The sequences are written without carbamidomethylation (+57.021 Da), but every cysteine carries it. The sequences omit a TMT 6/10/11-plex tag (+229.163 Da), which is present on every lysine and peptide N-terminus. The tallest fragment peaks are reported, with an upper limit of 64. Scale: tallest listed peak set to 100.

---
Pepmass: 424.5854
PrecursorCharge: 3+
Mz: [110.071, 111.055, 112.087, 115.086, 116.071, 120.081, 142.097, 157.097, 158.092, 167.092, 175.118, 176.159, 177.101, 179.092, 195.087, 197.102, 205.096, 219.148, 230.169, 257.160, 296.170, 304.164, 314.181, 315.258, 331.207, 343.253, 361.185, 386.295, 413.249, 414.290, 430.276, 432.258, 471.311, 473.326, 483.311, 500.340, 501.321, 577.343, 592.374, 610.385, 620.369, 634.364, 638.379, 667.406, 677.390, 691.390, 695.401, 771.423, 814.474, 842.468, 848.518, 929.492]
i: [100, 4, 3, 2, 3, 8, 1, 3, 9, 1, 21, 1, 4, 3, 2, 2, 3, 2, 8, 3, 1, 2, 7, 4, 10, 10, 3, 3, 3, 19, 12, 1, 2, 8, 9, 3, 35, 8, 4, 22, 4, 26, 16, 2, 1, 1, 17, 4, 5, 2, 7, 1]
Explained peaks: 110.071 imm H | 112.087 imm R-NH3 | 120.081 imm F | 157.097 int(VG) | 158.092 y1-NH3 | 167.092 int(HG-CO) | 175.118 y1 | 177.101 int(GF-CO) | 195.087 int(HG) | 205.096 int(GF) | 230.169 whole tag | 257.160 y2-NH3 | 304.164 int(GFV) | 314.181 y3-NH3 | 315.258 a1 | 331.207 y3 | 343.253 b1 | 361.185 int(GFVG) | 386.295 a2 | 413.249 y4-NH3 | 414.290 b2 | 430.276 y4 | 473.326 a3 | 483.311 b3-H2O | 501.321 b3 | 577.343 y5 | 610.385 a4 | 620.369 b4-H2O | 634.364 y6 | 638.379 b4 | 667.406 a5 | 677.390 b5-H2O | 695.401 b5 | 771.423 y7 | 814.474 a6 | 842.468 b6 | 929.492 y9
Proposed peptides:
#1 LASHGFVGVR [0.99]
Chemical formula: C55[13C]4H95N16[15N]O14 | Share of listed intensity explained: 92% | Backbone bonds with an ion: 8 of 9 | Protein: Xaa-Pro dipeptidyl-peptidase C-terminal domain-containing protein (NEMVEDRAFT_v1g136834, A7SXL0) | Protein positions: 65-74 | Protein's organism: Nematostella vectensis | Observed mass: 1270.734 Da | Residues the ladder does not order: G8-V9

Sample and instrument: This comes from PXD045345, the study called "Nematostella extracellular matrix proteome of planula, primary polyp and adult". This one is from Nematostella vectensis. Sample details: material: decellularized mesoglea (extracellular matrix). Proteins were cut into peptides with trypsin. The experiment used Q Exactive as its mass spectrometer.